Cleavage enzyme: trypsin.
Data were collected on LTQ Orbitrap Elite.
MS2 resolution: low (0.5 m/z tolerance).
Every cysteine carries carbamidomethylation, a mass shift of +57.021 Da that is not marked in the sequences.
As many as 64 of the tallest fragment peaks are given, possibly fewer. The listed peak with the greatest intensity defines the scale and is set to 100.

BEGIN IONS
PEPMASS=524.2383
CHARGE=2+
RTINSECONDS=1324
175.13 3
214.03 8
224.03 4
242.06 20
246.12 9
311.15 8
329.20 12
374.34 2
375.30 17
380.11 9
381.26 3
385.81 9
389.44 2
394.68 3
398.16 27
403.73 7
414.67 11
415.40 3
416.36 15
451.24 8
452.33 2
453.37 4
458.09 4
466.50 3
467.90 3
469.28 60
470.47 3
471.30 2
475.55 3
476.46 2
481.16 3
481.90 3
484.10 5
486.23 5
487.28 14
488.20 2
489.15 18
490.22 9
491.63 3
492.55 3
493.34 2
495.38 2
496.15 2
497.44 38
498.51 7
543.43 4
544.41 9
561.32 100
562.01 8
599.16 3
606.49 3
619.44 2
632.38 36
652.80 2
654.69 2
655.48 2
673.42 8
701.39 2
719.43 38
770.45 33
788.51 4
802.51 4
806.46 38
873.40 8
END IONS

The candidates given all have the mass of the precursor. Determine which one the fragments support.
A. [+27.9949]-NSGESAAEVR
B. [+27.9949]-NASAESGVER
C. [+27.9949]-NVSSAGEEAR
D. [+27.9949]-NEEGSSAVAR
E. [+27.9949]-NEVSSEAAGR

C fits best. Matched fragment ions of the b and y series: 6 for A, 5 for B, 17 for C, 8 for D and 5 for E.

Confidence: good, 90%
Peak annotations: y1+ = 175.13, b2+ = 242.06, y2+ = 246.12, b3-H2O+ = 311.15, b3+ = 329.20, y3+ = 375.30, b4-H2O+ = 398.16, y8++ = 403.73, b4+ = 416.36, b5-H2O+ = 469.28, b5-H2O+ isotope = 470.47, b5+ = 487.28, b5+ isotope = 488.20, b6+ = 544.41, y5+ = 561.32, y6+ = 632.38, b7+ = 673.42, y7-H2O+ = 701.39, y7+ = 719.43, y8-H2O+ = 788.51, b8+ = 802.51, y8+ = 806.46, b9+ = 873.40